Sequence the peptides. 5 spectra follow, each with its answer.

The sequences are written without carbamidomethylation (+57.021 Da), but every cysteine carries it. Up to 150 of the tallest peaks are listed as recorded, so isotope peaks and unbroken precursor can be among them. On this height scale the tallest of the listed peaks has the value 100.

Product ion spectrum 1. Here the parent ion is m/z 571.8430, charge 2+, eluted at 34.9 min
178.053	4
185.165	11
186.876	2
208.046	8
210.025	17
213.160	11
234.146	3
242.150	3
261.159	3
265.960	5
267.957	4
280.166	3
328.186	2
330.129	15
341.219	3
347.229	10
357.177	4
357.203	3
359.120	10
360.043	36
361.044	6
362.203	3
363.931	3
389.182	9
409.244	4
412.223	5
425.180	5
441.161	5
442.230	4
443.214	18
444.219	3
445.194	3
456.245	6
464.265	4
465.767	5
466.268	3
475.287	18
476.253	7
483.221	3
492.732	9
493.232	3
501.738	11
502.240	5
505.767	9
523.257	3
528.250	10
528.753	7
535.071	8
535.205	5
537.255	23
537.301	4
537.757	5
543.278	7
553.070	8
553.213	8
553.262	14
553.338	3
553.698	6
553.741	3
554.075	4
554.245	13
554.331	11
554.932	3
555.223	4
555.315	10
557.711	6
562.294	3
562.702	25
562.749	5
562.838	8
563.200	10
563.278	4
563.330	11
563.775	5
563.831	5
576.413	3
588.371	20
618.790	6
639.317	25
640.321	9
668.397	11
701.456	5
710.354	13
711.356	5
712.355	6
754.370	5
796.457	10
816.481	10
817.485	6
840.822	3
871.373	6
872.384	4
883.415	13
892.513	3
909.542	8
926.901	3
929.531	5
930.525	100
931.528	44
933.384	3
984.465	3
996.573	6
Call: LVNDLLQLSK
ID confidence: very strong, 99%
Cleavages seen: 8 of 9; Observed mass: 1141.671 Da
Assigned peaks: 185.165 is a2 | 213.160 is b2 | 234.146 is y2 | 347.229 is y3 | 442.230 is b4 | 456.245 is internal NDLL | 465.767 is y8^2 | 466.268 is y8^2+i | 475.287 is y4 | 537.301 is b5-H2O | 555.315 is b5 | 562.838 is parent-H2O^2 | 563.330 is parent-NH3^2 | 563.831 is parent-NH3^2+i | 588.371 is y5 | 668.397 is b6 | 701.456 is y6 | 796.457 is b7 | 816.481 is y7 | 817.485 is y7+i | 892.513 is b8-NH3 | 909.542 is b8 | 930.525 is y8 | 931.528 is y8+i | 996.573 is b9

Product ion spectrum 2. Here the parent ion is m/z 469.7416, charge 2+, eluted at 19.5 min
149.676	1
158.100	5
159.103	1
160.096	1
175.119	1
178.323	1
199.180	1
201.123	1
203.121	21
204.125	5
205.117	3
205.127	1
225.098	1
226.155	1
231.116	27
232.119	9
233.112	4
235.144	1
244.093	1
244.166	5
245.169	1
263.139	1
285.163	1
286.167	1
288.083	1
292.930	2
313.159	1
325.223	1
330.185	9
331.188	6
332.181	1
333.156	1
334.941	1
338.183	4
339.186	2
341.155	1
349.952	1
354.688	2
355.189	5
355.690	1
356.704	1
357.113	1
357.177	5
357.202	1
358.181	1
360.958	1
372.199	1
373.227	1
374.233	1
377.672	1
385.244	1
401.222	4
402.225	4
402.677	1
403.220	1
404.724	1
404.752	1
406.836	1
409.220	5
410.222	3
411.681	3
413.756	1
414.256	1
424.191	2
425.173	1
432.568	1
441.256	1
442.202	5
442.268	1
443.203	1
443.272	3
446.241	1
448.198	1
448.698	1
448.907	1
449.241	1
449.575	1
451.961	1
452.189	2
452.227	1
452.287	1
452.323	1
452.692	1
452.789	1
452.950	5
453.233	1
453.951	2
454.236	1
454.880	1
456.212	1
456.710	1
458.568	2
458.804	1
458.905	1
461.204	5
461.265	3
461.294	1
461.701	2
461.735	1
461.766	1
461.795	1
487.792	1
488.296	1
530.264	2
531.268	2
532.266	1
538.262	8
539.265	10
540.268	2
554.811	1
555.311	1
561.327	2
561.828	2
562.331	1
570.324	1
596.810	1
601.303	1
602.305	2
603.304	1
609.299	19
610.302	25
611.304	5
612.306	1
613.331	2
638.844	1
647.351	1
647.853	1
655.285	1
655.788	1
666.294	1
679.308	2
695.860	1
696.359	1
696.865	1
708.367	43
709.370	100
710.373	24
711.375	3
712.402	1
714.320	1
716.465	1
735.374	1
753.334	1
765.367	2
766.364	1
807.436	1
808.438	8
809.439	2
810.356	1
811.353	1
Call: MVVAEAYR
ID confidence: very strong, 99%
Cleavages seen: 7 of 7; Taxon: Staphylococcus aureus; Observed mass: 937.469 Da
Assigned peaks: 175.119 is y1 | 203.121 is a2 | 204.125 is a2+i | 205.127 is a2+2i | 231.116 is b2 | 232.119 is b2+i | 330.185 is b3 | 338.183 is y2 | 339.186 is y2+i | 354.688 is y6^2 | 373.227 is a4 | 374.233 is a4+i | 401.222 is b4 | 409.220 is y3 | 530.264 is b5 | 538.262 is y4 | 601.303 is b6 | 609.299 is y5 | 708.367 is y6 | 807.436 is y7

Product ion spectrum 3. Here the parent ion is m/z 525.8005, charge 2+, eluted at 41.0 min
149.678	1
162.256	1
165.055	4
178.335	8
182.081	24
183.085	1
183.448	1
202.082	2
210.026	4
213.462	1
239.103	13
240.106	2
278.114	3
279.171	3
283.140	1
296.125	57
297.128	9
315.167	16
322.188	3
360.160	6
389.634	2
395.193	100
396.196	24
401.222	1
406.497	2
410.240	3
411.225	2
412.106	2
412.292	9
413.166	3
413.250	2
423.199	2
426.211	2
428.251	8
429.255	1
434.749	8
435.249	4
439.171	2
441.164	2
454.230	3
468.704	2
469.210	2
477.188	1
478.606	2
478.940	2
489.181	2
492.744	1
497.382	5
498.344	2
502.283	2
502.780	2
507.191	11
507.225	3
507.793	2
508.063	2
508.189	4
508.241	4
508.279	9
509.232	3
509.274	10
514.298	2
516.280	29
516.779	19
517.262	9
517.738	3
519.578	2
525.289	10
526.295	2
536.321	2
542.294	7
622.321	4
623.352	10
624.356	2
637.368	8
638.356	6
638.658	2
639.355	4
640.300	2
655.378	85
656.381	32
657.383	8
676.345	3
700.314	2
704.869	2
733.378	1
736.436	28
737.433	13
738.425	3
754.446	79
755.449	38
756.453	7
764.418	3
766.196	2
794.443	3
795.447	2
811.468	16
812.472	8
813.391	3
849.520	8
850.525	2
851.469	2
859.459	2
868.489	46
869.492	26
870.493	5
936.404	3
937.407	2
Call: NSILSTLFR
ID confidence: strong, 90%
Cleavages seen: 5 of 8; Observed mass: 1049.586 Da
Assigned peaks: 202.082 is b2 | 315.167 is b3 | 322.188 is y2 | 410.240 is b4-H2O | 411.225 is b4-NH3 | 428.251 is b4 | 429.255 is b4+i | 536.321 is y4 | 623.352 is y5 | 624.356 is y5+i | 736.436 is y6 | 737.433 is y6+i | 849.520 is y7 | 850.525 is y7+i | 859.459 is b8-NH3

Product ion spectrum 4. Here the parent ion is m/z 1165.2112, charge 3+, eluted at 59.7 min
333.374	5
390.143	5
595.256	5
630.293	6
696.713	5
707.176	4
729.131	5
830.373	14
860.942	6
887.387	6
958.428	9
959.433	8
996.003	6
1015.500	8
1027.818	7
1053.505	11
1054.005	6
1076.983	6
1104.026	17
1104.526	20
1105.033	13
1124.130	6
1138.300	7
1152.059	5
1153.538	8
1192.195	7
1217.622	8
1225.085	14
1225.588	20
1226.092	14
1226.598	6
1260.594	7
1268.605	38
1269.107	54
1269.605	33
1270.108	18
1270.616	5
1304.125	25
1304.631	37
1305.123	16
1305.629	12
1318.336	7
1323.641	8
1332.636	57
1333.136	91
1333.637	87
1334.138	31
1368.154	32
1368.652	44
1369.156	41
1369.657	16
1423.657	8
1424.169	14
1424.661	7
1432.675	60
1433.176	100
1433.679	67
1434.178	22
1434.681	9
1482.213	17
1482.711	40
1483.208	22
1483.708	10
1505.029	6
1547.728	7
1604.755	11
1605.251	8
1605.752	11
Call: DAVNMVEAGASEITEQEMLEAIFFGHEEIQR
ID confidence: strong, 90%
Cleavages seen: 12 of 30; Taxon: Staphylococcus aureus; Observed mass: 3492.612 Da
Assigned peaks: 630.293 is b6 | 830.373 is b8 | 887.387 is b9 | 958.428 is b10 | 959.433 is b10+i | 1015.500 is y8 | 1053.505 is y17^2 | 1054.005 is y17^2+i | 1104.026 is y18^2 | 1104.526 is y18^2+i | 1105.033 is y18^2+2i | 1152.059 is y19-NH3^2 | 1225.085 is y20^2 | 1225.588 is y20^2+i | 1226.092 is y20^2+2i | 1226.598 is y20^2+3i | 1268.605 is y21^2 | 1269.107 is y21^2+i | 1269.605 is y21^2+2i | 1270.108 is y21^2+3i | 1304.125 is y22^2 | 1304.631 is y22^2+i | 1305.123 is y22^2+2i | 1305.629 is y22^2+3i | 1323.641 is y23-H2O^2 | 1332.636 is y23^2 | 1333.136 is y23^2+i | 1333.637 is y23^2+2i | 1334.138 is y23^2+3i | 1368.154 is y24^2 | 1368.652 is y24^2+i | 1369.156 is y24^2+2i | 1369.657 is y24^2+3i | 1423.657 is y25-H2O^2 | 1424.169 is y25-H2O^2+i | 1424.661 is y25-H2O^2+2i | 1432.675 is y25^2 | 1433.176 is y25^2+i | 1433.679 is y25^2+2i | 1434.178 is y25^2+3i | 1482.213 is y26^2 | 1482.711 is y26^2+i | 1483.208 is y26^2+2i | 1483.708 is y26^2+3i | 1547.728 is y27^2 | 1604.755 is y28^2 | 1605.251 is y28^2+i | 1605.752 is y28^2+2i

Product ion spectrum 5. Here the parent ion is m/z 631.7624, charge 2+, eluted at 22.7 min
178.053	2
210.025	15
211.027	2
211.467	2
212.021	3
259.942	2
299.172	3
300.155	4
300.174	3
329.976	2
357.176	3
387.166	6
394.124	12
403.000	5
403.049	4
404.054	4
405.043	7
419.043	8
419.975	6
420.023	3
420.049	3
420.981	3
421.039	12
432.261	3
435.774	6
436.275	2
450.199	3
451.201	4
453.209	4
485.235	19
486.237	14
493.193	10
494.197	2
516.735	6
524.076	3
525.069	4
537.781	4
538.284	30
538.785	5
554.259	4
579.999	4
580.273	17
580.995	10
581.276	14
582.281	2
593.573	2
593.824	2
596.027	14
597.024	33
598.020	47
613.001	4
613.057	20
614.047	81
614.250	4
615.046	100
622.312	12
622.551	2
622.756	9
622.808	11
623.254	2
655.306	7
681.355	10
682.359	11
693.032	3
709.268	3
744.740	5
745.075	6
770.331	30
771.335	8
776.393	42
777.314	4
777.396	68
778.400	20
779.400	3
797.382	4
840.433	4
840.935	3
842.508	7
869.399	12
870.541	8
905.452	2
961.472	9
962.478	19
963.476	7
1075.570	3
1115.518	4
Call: DDYVDTTYDR
ID confidence: strong, 90%
Cleavages seen: 6 of 9; Observed mass: 1261.510 Da
Assigned peaks: 394.124 is b3 | 453.209 is y3 | 493.193 is b4 | 494.197 is b4+i | 516.735 is y8^2 | 554.259 is y4 | 622.756 is parent-H2O^2 | 623.254 is parent-H2O^2+i | 655.306 is y5 | 709.268 is b6 | 770.331 is y6 | 771.335 is y6+i | 869.399 is y7

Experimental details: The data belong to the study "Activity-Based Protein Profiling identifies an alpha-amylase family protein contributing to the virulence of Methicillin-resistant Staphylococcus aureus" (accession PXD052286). Species of origin: Staphylococcus aureus. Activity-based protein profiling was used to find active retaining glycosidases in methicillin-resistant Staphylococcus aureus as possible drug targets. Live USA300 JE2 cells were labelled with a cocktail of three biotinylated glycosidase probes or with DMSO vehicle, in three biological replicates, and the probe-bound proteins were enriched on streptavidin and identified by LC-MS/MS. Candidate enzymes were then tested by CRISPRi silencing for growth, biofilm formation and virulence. Experimental condition: strain: USA300 JE2; material: cells; medium: tryptic soy agar with 100 mM MgCl2; time: 24 h growth; extract: streptavidin enrichment of probe-labelled proteins. Peptides were generated by digestion with trypsin. MS instrument: LTQ Orbitrap | fragmentation: CID.